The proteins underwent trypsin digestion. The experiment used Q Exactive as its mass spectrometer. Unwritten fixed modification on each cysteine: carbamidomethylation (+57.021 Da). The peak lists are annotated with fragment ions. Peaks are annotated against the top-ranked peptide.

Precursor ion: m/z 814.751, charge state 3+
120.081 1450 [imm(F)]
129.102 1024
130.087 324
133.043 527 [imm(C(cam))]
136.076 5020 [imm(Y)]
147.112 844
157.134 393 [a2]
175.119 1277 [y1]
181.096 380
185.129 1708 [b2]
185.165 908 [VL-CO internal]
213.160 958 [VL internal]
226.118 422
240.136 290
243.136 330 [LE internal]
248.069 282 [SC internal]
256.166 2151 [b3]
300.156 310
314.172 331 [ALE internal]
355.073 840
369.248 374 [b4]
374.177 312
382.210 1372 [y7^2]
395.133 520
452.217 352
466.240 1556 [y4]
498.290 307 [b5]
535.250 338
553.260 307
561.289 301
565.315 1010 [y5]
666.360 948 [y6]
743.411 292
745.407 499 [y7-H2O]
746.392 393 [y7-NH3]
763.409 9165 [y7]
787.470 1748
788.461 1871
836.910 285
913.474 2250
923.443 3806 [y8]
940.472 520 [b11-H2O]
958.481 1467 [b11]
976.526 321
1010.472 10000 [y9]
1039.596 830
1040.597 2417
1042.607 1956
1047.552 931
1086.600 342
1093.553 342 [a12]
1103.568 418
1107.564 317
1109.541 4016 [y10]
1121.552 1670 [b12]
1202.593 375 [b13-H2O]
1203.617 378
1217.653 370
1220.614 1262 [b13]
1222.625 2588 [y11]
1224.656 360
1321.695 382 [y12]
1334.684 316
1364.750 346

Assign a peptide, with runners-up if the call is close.
- LAALESTGASGYVLVSCPTVGSFR - 99%

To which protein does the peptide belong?
Lipoyl-binding domain-containing protein (LOC101263617, A0A3Q7GST8), residues 193 to 216.